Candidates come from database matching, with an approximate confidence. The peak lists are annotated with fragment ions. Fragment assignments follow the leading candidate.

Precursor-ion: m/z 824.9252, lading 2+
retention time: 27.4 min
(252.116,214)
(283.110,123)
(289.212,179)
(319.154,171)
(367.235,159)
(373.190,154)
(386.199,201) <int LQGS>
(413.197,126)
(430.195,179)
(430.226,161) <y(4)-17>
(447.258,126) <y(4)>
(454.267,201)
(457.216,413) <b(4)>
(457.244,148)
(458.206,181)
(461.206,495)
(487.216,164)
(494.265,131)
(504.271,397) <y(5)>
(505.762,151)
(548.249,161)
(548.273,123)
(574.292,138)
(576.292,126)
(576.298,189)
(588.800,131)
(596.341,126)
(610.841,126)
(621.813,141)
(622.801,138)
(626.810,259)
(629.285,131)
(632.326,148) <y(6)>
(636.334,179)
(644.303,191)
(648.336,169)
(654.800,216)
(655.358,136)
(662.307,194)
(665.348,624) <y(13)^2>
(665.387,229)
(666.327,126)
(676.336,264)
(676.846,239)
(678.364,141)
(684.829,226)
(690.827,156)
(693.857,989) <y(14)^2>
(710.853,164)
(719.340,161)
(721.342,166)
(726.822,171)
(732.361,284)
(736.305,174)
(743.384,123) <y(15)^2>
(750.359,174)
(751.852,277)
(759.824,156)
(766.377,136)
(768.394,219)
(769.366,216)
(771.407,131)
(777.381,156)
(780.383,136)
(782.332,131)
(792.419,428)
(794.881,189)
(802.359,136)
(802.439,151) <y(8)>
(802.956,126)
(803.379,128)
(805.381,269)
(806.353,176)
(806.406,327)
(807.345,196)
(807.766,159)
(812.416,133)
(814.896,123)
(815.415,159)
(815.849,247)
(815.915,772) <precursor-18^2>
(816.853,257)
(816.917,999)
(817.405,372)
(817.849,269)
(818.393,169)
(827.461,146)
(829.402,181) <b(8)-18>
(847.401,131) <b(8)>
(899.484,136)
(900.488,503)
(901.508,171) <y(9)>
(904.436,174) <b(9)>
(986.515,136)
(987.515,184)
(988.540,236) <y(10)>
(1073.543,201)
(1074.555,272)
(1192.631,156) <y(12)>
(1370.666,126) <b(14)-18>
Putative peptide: YVGHGFSVGLQGSVNK (confidence 0.99)
PTMs: none
Elemental formula: C74H113N21O22
Theoretical neutral mass: 1647.8369 Da
Backbone bonds with an ion: 11 of 15
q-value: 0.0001
Protein match: OmpA/MotB domain-containing protein (NU08_1681, A0A444W0M4)
Residues: 78-93
Measured neutral mass: 1647.836 Da
Residues whose order the peaks leave open: G5-F6, S13-K16

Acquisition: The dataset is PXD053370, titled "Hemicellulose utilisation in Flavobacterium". Sample origin: Flavobacterium sp. F52. The protein sample was treated with trypsin for digestion. Instrument for these spectra: Orbitrap Fusion.